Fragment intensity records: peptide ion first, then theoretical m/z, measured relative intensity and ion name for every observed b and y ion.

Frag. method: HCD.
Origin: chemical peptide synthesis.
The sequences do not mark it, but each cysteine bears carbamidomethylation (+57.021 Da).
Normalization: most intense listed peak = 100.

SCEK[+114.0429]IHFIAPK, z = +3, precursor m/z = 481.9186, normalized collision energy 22
147.113; 7 y1
244.166; 7 y2
248.070; 26 b2
356.711; 5 y6++
413.253; 6 y7++
428.287; 4 y4
435.200; 5 b6++
534.322; 19 y8++
575.355; 9 y5
598.843; 100 y9++
600.795; 14 b9++
649.322; 6 b10++
678.858; 16 y10++
825.498; 3 y7

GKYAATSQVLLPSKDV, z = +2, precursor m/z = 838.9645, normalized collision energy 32
186.124; 27 b2
349.187; 16 b3
361.208; 20 y3
420.224; 13 b4
448.240; 10 y4
491.261; 9 b5
545.293; 100 y5
592.309; 6 b6
658.377; 21 y6
679.341; 2 b7
771.461; 6 y7
780.425; 2 b15++
807.400; 5 b8
870.529; 3 y8
906.468; 9 b9
998.588; 1 y9
1019.552; 11 b10
1085.620; 4 y10
1132.636; 14 b11
1186.668; 5 y11
1257.705; 6 y12
1328.742; 6 y13
1491.805; 4 y14

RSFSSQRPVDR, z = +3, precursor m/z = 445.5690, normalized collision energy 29
175.119; 59 y1
243.637; 13 y4++
244.140; 5 b2
290.146; 4 y2
385.717; 3 y6++
389.214; 6 y3
425.220; 37 b7++
429.233; 10 y7++
478.241; 17 b4
486.267; 82 y4
523.281; 8 b9++
546.283; 74 y9++
565.273; 16 b5
580.794; 100 b10++
589.799; 45 y10++
693.331; 9 b6

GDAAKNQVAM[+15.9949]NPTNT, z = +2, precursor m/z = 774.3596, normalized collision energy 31
120.066; 3 y1
173.056; 2 b2
234.108; 29 y2
244.093; 24 b3
315.130; 19 b4
335.156; 8 y3
392.701; 2 b8++
428.220; 3 b9++
432.209; 100 y4
443.225; 8 b5
501.737; 7 b10++
546.252; 27 y5
557.268; 14 b6
558.759; 7 b11++
607.285; 4 b12++
657.809; 8 b13++
685.326; 22 b7
688.335; 5 y13++
693.287; 8 y6
714.830; 2 b14++
764.324; 15 y7
784.395; 62 b8
855.432; 26 b9
863.393; 3 y8
1002.467; 23 b10
1116.510; 63 b11
1233.589; 6 y11
1314.611; 10 b13